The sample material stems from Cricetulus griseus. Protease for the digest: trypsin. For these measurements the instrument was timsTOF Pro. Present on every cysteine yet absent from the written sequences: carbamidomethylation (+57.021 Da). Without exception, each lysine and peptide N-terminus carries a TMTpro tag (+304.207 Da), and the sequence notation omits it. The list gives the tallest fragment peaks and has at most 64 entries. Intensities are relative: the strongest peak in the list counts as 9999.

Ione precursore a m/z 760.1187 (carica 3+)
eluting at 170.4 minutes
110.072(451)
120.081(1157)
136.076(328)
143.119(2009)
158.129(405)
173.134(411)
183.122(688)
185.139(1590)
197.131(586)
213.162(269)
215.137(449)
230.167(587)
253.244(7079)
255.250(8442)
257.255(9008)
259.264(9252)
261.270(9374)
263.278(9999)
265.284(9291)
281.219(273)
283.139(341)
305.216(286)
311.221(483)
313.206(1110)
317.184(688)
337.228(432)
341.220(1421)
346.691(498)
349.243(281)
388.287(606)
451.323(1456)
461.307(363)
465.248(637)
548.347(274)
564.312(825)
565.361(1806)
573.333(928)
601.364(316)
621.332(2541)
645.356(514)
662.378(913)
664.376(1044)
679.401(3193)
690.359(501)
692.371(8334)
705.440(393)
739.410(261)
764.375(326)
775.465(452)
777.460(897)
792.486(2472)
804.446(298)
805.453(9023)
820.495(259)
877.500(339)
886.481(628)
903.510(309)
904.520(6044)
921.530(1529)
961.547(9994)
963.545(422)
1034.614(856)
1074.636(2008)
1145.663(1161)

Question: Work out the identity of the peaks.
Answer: y1 +K (451.32), y2 +N (565.36), y3 +N (679.40), y4 +L (792.49), y5 +E (921.53), y6 +L (1034.61), b1 +C (465.25), b2 +V (564.31), b3 +G (621.33), b4 +A (692.37), b5 +L (805.45), b6 +V (904.52), b7 +G (961.55), b8 +L (1074.64), b9 +A (1145.66), y3-NH3 (662.38), y4-NH3 (775.47), y5-H2O (903.51), y13-H2O(2+) (820.50), a4 (664.38), a5 (777.46), internal-VGAL (341.22), cleaved tag (305.22)

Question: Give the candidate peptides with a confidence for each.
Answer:
1) CVGALVGLAVLELNNK, probability 99%

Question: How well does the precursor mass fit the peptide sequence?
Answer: The theoretical m/z is 760.1198, which gives an error of -1.4 ppm.

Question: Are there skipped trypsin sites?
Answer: No missed sites.